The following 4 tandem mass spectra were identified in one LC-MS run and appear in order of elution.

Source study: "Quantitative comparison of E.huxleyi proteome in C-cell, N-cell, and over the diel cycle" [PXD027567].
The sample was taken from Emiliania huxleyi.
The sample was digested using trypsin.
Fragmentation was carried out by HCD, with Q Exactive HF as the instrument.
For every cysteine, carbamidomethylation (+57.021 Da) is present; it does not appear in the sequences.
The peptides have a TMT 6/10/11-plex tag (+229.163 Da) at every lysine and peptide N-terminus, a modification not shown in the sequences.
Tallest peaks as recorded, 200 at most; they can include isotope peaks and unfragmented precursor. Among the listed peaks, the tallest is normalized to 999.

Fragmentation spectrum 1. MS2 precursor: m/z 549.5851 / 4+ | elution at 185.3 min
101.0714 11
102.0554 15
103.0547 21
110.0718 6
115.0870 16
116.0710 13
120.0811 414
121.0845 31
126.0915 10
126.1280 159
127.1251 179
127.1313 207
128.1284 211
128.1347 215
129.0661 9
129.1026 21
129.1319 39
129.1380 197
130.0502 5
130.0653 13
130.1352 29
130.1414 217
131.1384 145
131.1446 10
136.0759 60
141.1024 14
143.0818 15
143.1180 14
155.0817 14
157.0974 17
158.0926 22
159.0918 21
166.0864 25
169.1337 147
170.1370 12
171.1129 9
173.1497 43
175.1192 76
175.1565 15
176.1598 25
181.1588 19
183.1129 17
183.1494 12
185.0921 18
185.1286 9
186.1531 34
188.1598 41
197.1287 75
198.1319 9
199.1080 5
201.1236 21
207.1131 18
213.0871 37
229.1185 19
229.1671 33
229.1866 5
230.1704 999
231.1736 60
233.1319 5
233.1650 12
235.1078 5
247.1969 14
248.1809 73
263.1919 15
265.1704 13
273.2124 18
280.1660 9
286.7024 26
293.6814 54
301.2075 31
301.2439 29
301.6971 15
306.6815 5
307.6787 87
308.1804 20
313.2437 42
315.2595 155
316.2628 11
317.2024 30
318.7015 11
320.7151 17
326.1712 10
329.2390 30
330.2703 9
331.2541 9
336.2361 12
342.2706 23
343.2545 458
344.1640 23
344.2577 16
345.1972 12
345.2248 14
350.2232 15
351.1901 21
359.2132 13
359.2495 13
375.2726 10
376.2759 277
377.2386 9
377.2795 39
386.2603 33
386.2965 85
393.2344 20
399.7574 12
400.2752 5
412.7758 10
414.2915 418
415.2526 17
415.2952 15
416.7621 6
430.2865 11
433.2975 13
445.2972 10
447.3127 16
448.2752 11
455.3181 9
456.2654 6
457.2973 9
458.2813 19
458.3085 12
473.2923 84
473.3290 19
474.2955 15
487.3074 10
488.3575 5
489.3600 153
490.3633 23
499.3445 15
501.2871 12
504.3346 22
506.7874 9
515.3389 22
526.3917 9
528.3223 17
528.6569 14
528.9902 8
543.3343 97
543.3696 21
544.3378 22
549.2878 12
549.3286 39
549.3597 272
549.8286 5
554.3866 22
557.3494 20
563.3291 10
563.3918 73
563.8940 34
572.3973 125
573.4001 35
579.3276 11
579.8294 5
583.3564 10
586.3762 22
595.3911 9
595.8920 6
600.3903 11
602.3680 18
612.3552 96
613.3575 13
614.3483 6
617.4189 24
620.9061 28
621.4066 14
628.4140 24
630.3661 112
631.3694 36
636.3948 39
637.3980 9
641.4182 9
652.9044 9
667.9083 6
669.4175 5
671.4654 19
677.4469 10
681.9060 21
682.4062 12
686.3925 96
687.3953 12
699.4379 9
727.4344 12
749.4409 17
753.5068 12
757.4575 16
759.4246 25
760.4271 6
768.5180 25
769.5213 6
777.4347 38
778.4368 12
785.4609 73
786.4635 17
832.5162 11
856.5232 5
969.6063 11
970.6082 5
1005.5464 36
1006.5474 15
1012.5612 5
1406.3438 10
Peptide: IAESFLDKPVM[+15.9949]LK as its M+1 isotope
Posterior probability: 99%
Annotated peaks: 230.1704 = intact tag | 343.2545 = b1 | 414.2915 = b2 | 120.0811 = imm F | 376.2759 = y1 | 130.1414 = tag reporter | 128.1347 = tag reporter | 128.1284 = tag reporter | 127.1313 = tag reporter | 129.1380 = tag reporter | 127.1251 = tag reporter | 126.1280 = tag reporter | 315.2595 = a1 | 489.3600 = y2 | 169.1337 = internal PV-CO | 131.1384 = tag reporter | 572.3973 = y3-CH4SO | 630.3661 = b4 | 543.3343 = b3 | 612.3552 = b4-H2O | 386.2965 = a2 | 473.2923 = internal DK | 197.1287 = internal PV | 563.3918 = y6-CH4SO^2 | 231.1736 = intact tag iso1 | 129.1319 = tag reporter | 636.3948 = y3 | 377.2795 = y1 iso1 | 777.4347 = b5 | 1005.5464 = b7 | 631.3694 = b4 iso1 | 573.4001 = y3-CH4SO iso1 | 563.8940 = y6-CH4SO^2 iso1 | 121.0845 = imm F iso1 | 130.1352 = tag reporter | 620.9061 = y7-CH4SO^2 | 286.7024 = y3-CH4SO^2 | 768.5180 = y5-CH4SO | 759.4246 = b5-H2O | 344.1640 = internal PVM[+15.9949] | 490.3633 = y2 iso1 | 544.3378 = b3 iso1 | 586.3762 = internal LDK | 554.3866 = internal KPV | 515.3389 = a3 | 201.1236 = internal LD-CO | 681.9060 = b8^2 | 229.1185 = internal LD | 671.4654 = y4-CH4SO | 207.1131 = internal SF-CO | 602.3680 = a4 | 749.4409 = a5 | 344.2577 = b1 iso1 | 474.2955 = internal DK iso1 | 415.2952 = b2 iso1 | 102.0554 = imm E | 1006.5474 = b7 iso1 | 621.4066 = y7-CH4SO^2 iso1 | 613.3575 = b4-H2O iso1 | 359.2495 = y1-NH3 | 170.1370 = internal PV-CO iso1 | 682.4062 = b8^2 iso1 | 778.4368 = b5 iso1 | 318.7015 = y3^2 | 316.2628 = a1 iso1 | 832.5162 = y5 | 131.1446 = tag reporter | 445.2972 = internal DK-CO | 198.1319 = internal PV iso1 | 652.9044 = y7^2 | 637.3980 = y3 iso1 | 595.3911 = y6^2 | 455.3181 = internal KP | 595.8920 = y6^2 iso1 | 416.7621 = y5^2 | 760.4271 = b5-H2O iso1 | 769.5213 = y5-CH4SO iso1 | 235.1078 = internal SF | 669.4175 = internal DKPV

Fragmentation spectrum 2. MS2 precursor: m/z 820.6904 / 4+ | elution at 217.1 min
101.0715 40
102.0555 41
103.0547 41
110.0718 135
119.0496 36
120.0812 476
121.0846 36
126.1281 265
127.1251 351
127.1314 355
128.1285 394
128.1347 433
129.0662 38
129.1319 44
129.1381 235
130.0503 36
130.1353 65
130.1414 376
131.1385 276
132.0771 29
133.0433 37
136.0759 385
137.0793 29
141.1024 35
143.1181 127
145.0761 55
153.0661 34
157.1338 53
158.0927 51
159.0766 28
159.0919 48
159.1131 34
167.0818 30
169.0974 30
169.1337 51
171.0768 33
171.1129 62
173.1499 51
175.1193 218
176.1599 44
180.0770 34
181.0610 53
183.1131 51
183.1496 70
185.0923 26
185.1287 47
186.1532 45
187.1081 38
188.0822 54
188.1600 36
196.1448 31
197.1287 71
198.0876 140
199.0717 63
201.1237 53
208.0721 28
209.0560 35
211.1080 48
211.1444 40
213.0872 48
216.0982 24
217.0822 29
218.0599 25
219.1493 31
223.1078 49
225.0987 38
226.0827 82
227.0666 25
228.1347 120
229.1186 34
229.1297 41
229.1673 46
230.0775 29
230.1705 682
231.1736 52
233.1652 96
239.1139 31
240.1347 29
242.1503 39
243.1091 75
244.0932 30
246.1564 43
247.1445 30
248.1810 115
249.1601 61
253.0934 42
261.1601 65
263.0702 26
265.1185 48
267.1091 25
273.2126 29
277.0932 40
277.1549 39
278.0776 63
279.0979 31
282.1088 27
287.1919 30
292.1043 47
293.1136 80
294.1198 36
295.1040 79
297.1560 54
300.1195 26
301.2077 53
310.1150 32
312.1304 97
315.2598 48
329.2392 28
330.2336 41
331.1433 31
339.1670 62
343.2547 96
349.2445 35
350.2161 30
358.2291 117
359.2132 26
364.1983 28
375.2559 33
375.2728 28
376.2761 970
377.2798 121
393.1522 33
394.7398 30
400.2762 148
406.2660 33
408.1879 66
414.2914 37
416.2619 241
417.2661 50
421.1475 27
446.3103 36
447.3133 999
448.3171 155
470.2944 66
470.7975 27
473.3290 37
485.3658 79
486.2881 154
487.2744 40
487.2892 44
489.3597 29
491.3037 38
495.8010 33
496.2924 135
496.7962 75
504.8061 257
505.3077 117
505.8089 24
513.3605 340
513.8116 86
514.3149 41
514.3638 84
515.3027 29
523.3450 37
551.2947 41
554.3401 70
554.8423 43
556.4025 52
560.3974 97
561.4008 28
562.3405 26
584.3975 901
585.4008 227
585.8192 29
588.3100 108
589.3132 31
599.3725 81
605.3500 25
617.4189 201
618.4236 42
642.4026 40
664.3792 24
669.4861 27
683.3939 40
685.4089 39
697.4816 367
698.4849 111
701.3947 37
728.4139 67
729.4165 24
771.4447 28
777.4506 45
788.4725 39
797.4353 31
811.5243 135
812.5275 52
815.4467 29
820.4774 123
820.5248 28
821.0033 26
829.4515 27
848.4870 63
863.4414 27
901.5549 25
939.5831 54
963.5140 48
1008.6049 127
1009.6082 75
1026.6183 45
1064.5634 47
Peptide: LGLALNQSVFLYEVQGDHTDACGLAK as its M+2 isotope
Posterior probability: 99%
Annotated peaks: 447.3133 = y2 | 376.2761 = y1 | 584.3975 = b4 | 230.1705 = intact tag | 120.0812 = imm F | 128.1347 = tag reporter | 128.1285 = tag reporter | 136.0759 = imm Y | 130.1414 = tag reporter | 697.4816 = b5 | 127.1314 = tag reporter | 127.1251 = tag reporter | 513.3605 = b3 | 131.1385 = tag reporter | 126.1281 = tag reporter | 129.1381 = tag reporter | 585.4008 = b4 iso1 | 617.4189 = y4 | 448.3171 = y2 iso1 | 400.2762 = b2 | 198.0876 = internal QS-H2O | 811.5243 = b6 | 110.0718 = imm H | 1008.6049 = b8-H2O | 143.1181 = internal GL-CO | 377.2798 = y1 iso1 | 228.1347 = internal LN | 698.4849 = b5 iso1 | 560.3974 = y3 | 233.1652 = internal FL-CO | 343.2547 = b1 | 514.3638 = b3 iso1 | 293.1136 = internal YE | 485.3658 = a3 | 1009.6082 = b8-H2O iso1 | 243.1091 = internal NQ | 130.1353 = tag reporter | 261.1601 = internal FL | 848.4870 = y6 | 199.0717 = internal TD-H2O | 171.1129 = internal GL | 249.1601 = internal LY-CO | 939.5831 = b7 | 157.1338 = internal LA-CO | 201.1237 = internal EV-CO | 556.4025 = a4 | 231.1736 = intact tag iso1 | 812.5275 = b6 iso1 | 211.1080 = internal EV-H2O | 265.1185 = internal YE-CO | 315.2598 = a1 | 963.5140 = y7 | 185.1287 = internal LA | 1064.5634 = y8 | 777.4506 = y5 | 1026.6183 = b8 | 129.1319 = tag reporter | 253.0934 = internal DH | 618.4236 = y4 iso1 | 102.0555 = imm E | 101.0715 = imm Q | 277.1549 = internal LY | 242.1503 = internal GLA | 225.0987 = internal DH-CO | 187.1081 = internal SV | 133.0433 = imm C(cam) | 121.0846 = imm F iso1 | 294.1198 = internal YE iso1 | 229.1186 = internal EV | 159.1131 = internal SV-CO | 310.1150 = internal GDH | 239.1139 = internal HT | 219.1493 = internal VF-CO | 331.1433 = internal CGL | 247.1445 = internal VF | 169.0974 = internal SV-H2O | 217.0822 = internal TD | 137.0793 = imm Y iso1 | 561.4008 = y3 iso1 | 669.4861 = a5 | 218.0599 = internal CG | 216.0982 = internal QS

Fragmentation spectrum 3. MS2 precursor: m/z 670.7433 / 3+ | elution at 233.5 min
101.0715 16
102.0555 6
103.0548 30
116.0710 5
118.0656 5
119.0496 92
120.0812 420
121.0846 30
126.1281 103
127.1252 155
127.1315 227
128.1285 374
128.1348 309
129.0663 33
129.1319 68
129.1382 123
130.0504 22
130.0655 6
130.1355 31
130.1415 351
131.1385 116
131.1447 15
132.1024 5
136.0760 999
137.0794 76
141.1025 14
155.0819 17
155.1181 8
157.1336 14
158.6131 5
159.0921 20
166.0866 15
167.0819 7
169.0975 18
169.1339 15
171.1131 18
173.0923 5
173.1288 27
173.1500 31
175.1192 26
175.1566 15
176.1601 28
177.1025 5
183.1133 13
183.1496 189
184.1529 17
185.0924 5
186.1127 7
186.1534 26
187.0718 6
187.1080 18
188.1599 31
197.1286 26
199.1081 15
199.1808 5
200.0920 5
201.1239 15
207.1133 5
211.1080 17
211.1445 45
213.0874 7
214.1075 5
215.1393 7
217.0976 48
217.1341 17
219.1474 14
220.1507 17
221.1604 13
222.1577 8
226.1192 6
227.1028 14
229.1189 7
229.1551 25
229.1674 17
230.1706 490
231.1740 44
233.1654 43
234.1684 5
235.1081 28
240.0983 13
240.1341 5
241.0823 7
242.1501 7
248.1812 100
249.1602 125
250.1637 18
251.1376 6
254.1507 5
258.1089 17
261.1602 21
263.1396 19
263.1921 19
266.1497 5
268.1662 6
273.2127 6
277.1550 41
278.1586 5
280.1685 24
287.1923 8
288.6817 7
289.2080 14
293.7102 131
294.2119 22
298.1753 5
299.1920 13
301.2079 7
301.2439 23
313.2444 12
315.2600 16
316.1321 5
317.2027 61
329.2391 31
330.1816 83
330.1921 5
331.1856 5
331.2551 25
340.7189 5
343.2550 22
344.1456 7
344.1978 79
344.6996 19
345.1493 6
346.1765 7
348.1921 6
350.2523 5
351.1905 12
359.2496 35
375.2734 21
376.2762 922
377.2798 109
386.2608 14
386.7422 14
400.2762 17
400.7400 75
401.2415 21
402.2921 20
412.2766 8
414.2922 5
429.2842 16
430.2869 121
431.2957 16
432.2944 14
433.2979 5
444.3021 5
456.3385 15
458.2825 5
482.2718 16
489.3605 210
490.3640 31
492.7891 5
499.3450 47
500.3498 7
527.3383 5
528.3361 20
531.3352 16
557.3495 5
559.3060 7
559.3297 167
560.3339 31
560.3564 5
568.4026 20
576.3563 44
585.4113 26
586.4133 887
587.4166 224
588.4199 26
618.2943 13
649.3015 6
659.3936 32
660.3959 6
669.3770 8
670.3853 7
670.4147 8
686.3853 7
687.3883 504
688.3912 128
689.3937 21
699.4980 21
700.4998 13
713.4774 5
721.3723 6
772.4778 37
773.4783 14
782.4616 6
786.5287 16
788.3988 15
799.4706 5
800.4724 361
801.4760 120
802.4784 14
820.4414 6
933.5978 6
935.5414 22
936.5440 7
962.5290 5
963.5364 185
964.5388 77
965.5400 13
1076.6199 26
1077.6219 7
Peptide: SLEQIYLFSLPIK as its M+1 isotope
Posterior probability: 99%
Annotated peaks: 136.0760 = imm Y | 376.2762 = y1 | 586.4133 = y3 | 687.3883 = b4 | 230.1706 = intact tag | 120.0812 = imm F | 128.1285 = tag reporter | 800.4724 = b5 | 130.1415 = tag reporter | 128.1348 = tag reporter | 127.1315 = tag reporter | 587.4166 = y3 iso1 | 489.3605 = y2 | 183.1496 = internal LP-CO | 963.5364 = b6 | 559.3297 = b3 | 127.1252 = tag reporter | 293.7102 = y3^2 | 688.3912 = b4 iso1 | 249.1602 = internal IY-CO | 129.1382 = tag reporter | 430.2869 = b2 | 801.4760 = b5 iso1 | 131.1385 = tag reporter | 377.2798 = y1 iso1 | 126.1281 = tag reporter | 330.1816 = internal LFS-H2O | 964.5388 = b6 iso1 | 137.0794 = imm Y iso1 | 129.1319 = tag reporter | 317.2027 = b1 | 217.0976 = internal FS-H2O | 211.1445 = internal LP | 231.1740 = intact tag iso1 | 233.1654 = internal LF-CO | 277.1550 = internal IY | 772.4778 = a5 | 359.2496 = y1-NH3 | 659.3936 = a4 | 490.3640 = y2 iso1 | 130.1355 = tag reporter | 560.3339 = b3 iso1 | 121.0846 = imm F iso1 | 235.1081 = internal FS | 173.1288 = internal SL-CO | 1076.6199 = b7 | 588.4199 = y3 iso2 | 280.1685 = internal SLP-H2O | 294.2119 = y3^2 iso1 | 935.5414 = a6 | 261.1602 = internal LF | 689.3937 = b4 iso2 | 699.4980 = y4 | 402.2921 = a2 | 568.4026 = y3-H2O | 250.1637 = internal IY-CO iso1 | 184.1529 = internal LP-CO iso1 | 258.1089 = internal EQ | 531.3352 = a3 | 786.5287 = y5 | 101.0715 = imm Q | 201.1239 = internal SL | 131.1447 = tag reporter | 289.2080 = a1 | 773.4783 = a5 iso1 | 802.4784 = b5 iso2 | 183.1133 = internal SL-H2O | 965.5400 = b6 iso2 | 700.4998 = y4 iso1 | 240.0983 = internal EQ-H2O | 412.2766 = b2-H2O | 242.1501 = internal QI | 1077.6219 = b7 iso1 | 936.5440 = a6 iso1 | 348.1921 = internal LFS | 782.4616 = b5-H2O | 933.5978 = y6 | 660.3959 = a4 iso1 | 102.0555 = imm E | 331.1856 = internal LFS-H2O iso1 | 207.1133 = internal FS-CO | 278.1586 = internal IY iso1 | 298.1753 = internal SLP | 350.2523 = y4^2 | 234.1684 = internal LF-CO iso1

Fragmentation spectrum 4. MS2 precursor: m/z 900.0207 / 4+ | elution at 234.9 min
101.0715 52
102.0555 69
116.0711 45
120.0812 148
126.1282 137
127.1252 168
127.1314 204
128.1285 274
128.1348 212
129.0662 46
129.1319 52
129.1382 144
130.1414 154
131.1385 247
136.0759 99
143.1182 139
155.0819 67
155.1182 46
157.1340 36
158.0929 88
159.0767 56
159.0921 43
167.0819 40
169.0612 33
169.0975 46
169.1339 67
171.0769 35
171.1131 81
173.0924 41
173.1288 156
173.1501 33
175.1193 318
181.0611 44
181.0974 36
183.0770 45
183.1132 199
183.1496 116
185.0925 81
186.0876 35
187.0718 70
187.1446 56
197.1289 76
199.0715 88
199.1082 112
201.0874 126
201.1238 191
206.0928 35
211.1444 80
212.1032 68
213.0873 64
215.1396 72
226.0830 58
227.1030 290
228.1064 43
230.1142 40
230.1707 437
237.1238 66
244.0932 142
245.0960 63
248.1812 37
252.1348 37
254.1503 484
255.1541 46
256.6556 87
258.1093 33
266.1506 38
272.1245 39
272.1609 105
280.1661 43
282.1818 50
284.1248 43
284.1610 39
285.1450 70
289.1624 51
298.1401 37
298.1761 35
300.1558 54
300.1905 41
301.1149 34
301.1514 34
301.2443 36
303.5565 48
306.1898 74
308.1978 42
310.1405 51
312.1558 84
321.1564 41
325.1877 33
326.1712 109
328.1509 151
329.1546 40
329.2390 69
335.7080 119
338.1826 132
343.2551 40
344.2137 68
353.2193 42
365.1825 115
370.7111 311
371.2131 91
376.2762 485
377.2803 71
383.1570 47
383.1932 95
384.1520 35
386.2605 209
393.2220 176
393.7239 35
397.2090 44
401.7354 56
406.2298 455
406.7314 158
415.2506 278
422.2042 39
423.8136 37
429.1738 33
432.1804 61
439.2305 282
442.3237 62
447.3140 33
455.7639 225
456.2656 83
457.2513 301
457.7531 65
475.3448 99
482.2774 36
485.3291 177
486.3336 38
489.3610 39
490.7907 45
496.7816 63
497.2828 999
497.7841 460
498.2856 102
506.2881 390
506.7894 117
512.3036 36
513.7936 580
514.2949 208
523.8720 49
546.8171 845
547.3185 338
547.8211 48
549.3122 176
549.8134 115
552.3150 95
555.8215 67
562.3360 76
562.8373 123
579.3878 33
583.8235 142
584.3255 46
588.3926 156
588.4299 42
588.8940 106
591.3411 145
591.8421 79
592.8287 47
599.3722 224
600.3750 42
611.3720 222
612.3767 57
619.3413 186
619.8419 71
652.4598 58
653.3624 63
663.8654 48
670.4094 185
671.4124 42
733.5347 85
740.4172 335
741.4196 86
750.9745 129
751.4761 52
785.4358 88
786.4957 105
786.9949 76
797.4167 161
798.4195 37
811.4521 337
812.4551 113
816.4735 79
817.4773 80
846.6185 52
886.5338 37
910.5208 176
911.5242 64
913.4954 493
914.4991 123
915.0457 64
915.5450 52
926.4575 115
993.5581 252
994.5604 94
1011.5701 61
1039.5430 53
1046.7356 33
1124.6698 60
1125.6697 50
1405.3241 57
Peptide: NAPVEAVTVAVTVAESGAEAPLDESILKK as its M+1 isotope
Posterior probability: 99%
Annotated peaks: 376.2762 = y1 | 230.1707 = intact tag | 811.4521 = b6 | 740.4172 = b5 | 415.2506 = b2 | 128.1285 = tag reporter | 993.5581 = b8-H2O | 131.1385 = tag reporter | 611.3720 = b4 | 128.1348 = tag reporter | 127.1314 = tag reporter | 910.5208 = b7 | 127.1252 = tag reporter | 588.3926 = y6^2 | 130.1414 = tag reporter | 129.1382 = tag reporter | 126.1282 = tag reporter | 750.9745 = y9^2 | 812.4551 = b6 iso1 | 588.8940 = y6^2 iso1 | 786.4957 = y10^2 | 994.5604 = b8-H2O iso1 | 741.4196 = b5 iso1 | 733.5347 = y2 | 786.9949 = y10^2 iso1 | 377.2803 = y1 iso1 | 102.0555 = imm E | 344.2137 = b1 | 915.0457 = y13^2 | 911.5242 = b7 iso1 | 1011.5701 = b8 | 612.3767 = b4 iso1 | 129.1319 = tag reporter | 751.4761 = y9^2 iso1 | 846.6185 = y3 | 915.5450 = y13^2 iso1 | 523.8720 = y5^2 | 423.8136 = y3^2 | 886.5338 = y12^2 | 512.3036 = b3 | 579.3878 = y6-H2O^2 | 1046.7356 = y5